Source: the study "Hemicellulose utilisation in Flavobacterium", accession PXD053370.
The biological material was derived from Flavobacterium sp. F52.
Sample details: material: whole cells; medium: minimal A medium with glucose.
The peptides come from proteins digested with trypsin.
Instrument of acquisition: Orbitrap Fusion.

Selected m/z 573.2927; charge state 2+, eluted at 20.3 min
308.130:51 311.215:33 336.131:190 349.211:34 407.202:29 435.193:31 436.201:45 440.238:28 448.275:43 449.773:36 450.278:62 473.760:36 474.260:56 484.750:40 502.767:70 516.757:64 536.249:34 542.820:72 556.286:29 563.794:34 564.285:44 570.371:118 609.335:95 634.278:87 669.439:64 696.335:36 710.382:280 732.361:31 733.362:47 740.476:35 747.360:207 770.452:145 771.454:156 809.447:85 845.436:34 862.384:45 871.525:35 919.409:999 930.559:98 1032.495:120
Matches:
1. IIGDLSNEER: 99%
Formula: C47H80N14O19 | Backbone bonds with an ion: 5 of 9 | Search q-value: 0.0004 | Residues the ladder does not order: S6-R10
Identified fragments:
| m/z | ion |
|---|---|
| 564.285 | prec-H2O²⁺ |
| 634.278 | y(5) |
| 747.360 | y(6) |
| 862.384 | y(7) |
| 919.409 | y(8) |
| 1032.495 | y(9) |